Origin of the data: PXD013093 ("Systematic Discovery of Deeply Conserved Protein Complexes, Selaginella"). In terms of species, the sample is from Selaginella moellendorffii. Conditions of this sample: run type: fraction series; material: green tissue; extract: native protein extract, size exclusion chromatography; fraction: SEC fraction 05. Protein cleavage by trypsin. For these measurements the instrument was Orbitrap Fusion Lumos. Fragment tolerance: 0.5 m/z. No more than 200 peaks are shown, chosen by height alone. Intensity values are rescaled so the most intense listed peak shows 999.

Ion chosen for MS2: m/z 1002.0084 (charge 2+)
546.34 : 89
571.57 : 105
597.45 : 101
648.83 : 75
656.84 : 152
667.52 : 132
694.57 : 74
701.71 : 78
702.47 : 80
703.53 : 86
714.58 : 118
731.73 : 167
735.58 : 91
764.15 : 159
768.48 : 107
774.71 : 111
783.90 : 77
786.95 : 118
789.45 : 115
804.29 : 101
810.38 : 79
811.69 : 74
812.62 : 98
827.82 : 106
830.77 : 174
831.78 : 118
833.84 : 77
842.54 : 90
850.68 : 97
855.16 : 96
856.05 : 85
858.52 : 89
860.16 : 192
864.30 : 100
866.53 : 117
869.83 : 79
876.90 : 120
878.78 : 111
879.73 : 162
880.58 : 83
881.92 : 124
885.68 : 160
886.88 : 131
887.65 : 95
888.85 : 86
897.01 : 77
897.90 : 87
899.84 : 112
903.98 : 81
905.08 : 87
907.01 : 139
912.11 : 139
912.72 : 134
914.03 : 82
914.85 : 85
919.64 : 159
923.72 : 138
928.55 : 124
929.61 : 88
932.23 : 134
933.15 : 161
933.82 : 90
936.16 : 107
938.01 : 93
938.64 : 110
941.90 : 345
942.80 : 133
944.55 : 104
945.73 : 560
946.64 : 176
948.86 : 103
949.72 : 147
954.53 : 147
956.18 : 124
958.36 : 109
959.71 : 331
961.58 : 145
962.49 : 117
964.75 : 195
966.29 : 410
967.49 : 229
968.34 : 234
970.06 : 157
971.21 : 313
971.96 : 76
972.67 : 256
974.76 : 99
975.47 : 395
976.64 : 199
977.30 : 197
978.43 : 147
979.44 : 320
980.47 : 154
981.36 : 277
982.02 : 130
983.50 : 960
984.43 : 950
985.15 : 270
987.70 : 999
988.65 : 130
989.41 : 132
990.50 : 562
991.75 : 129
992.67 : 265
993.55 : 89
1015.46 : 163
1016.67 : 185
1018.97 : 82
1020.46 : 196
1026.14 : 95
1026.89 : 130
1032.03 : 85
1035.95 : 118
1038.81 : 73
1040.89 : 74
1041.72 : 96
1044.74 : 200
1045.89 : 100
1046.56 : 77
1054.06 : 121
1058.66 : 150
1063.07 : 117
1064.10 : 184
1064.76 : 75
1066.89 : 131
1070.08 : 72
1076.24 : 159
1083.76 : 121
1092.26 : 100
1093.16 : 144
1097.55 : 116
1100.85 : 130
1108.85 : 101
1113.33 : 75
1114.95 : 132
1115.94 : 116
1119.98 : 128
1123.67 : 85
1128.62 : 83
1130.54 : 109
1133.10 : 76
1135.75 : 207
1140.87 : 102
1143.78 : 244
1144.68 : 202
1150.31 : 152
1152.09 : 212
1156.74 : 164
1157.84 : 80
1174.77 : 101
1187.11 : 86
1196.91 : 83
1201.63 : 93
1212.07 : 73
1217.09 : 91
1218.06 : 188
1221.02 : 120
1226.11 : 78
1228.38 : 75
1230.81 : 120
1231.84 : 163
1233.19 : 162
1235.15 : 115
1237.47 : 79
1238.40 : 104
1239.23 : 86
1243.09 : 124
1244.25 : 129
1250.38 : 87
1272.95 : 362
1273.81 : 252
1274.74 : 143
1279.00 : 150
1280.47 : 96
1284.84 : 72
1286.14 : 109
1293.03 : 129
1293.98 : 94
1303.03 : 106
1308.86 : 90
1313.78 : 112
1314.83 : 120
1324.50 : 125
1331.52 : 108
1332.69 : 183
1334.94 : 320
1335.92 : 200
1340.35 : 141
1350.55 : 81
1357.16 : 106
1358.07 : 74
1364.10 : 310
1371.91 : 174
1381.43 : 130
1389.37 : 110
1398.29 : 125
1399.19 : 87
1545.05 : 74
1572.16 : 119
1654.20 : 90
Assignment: QTMASLVEVVDELQQQGK
How sure: 90%
Modified residues: none
Calculated monoisotopic mass: 2002.0041 Da
Precursor mass error: -0.9 ppm
Matched intensity: 12%
From protein: protein-disulfide reductase (SELMODRAFT_440252, D8RAI0)
Position in protein: 46-63
Assignments: 945.73 is y8, 1272.95 is y11, 959.71 is b9, 1273.81 is y11 13C, 1143.78 is y10, 1144.68 is y10 13C, 1044.74 is y9, 946.64 is y8 13C, 830.77 is y7, 1371.91 is y12, 1058.66 is b10, 1572.16 is y14, 714.58 is b7-NH3, 831.78 is y7 13C, 1045.89 is y9 13C, 842.54 is b8-H2O, 703.53 is a7, 701.71 is y6, 1040.89 is b10-H2O, 1284.84 is b12-H2O